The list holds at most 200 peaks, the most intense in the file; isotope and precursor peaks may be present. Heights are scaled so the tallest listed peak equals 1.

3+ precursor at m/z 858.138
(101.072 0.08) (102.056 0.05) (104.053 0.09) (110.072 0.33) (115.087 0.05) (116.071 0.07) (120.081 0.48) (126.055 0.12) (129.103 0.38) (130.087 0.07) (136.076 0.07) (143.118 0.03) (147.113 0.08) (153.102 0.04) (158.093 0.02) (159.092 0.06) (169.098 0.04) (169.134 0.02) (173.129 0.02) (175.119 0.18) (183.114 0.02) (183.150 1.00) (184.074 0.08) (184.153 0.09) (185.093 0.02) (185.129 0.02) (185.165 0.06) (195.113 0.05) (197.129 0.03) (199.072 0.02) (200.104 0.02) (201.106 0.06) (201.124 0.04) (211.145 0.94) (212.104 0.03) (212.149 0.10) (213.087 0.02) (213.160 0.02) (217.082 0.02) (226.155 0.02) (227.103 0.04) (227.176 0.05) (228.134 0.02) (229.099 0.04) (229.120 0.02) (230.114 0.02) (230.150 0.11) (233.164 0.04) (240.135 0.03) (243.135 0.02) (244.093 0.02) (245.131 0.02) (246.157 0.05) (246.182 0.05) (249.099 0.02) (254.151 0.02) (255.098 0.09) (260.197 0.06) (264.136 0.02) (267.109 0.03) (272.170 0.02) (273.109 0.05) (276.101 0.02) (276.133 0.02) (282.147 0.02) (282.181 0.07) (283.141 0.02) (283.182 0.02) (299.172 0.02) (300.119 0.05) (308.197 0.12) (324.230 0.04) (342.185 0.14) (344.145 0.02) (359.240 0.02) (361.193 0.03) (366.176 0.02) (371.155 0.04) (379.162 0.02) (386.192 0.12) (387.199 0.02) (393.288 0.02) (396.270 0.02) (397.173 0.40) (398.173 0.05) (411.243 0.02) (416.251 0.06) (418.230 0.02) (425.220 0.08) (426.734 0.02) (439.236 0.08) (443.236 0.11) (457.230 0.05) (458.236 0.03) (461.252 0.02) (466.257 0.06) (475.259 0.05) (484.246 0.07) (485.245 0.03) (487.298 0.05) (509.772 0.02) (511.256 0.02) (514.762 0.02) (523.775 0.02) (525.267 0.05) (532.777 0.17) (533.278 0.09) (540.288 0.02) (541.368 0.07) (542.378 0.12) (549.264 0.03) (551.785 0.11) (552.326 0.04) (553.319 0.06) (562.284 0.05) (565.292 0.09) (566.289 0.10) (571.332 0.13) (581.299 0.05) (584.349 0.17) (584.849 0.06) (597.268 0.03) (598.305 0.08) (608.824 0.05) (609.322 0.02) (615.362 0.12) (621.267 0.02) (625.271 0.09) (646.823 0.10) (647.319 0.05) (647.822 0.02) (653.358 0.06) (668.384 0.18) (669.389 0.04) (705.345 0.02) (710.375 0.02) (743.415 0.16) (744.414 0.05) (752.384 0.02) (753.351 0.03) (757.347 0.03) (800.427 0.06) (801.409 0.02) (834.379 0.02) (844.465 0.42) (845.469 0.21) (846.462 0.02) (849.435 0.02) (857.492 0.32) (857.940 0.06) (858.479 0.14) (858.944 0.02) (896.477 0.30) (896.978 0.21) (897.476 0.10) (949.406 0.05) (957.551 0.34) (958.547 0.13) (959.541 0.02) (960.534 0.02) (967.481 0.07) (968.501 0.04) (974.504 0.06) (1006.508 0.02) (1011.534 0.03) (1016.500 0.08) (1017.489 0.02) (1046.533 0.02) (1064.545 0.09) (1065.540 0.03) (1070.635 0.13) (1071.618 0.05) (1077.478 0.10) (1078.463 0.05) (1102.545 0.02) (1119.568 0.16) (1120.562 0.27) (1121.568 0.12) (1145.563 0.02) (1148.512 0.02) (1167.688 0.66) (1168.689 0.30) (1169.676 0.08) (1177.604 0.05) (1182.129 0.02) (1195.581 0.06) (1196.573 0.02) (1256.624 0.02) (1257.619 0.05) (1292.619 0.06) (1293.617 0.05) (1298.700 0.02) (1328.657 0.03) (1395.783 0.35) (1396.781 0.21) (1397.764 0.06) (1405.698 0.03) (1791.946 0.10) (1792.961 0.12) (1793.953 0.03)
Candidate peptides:
  LPPLMTKPPSDPMPLLTQQQIAR, 99%
Share of listed intensity explained: 53% | Source protein: Large ribosomal subunit protein bL19m (img1, Q7RYW8) | Species: Neurospora crassa | Observed mass: 2571.392 Da | Residues whose order the peaks leave open: L1-P2, L4-M5, P8-D11, P12-M13
Peak assignments:
101.072: Q immonium
104.053: M immonium
158.093: y1-NH3
175.119: y1
183.150: a2
184.153: a2 iso1
185.093: PS internal
185.129: IA internal
195.113: PP internal
201.106: PM-CO internal
211.145: b2
212.104: TQ-H2O internal
212.149: b2 iso1
213.087: DP internal
226.155: KP internal
227.176: LL internal
229.099: PM internal
230.114: TQ internal
230.150: TK internal
245.131: LM internal
246.157: y2
264.136: PPS-H2O internal
282.147: PPS internal
300.119: PSD internal
308.197: b3
324.230: PLL internal
342.185: PLM internal
359.240: y3
361.193: MTK internal
397.173: PPSD internal
398.173: PPSD internal iso1
439.236: PPLM internal
443.236: PLMT internal
487.298: y4
540.288: PPLMT internal
552.326: b5
571.332: PLMTK internal
584.349: y10 2+
584.849: y10 2+ iso1
615.362: y5
625.271: PPSDPM internal
668.384: PPLMTK internal
669.389: PPLMTK internal iso1
743.415: y6
744.414: y6 iso1
844.465: y7
845.469: y7 iso1
896.477: y16 2+
896.978: y16 2+ iso1
897.476: y16 2+ iso2
957.551: y8
958.547: y8 iso1
960.534: y17 2+
1070.635: y9
1167.688: y10
1168.689: y10 iso1
1395.783: y12
1396.781: y12 iso1
1791.946: y16
1792.961: y16 iso1
1793.953: y16 iso2

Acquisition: The specimen is from Neurospora crassa. Sample details: strain: FGSC 2489; genotype: wild type; medium: Vogel's salts, pre-grown on 2% sucrose; treatment: cellobiose; dose: 0.5%; time: 2 minute. Enzymatic digestion was performed using trypsin. The instrument in this experiment was Q Exactive.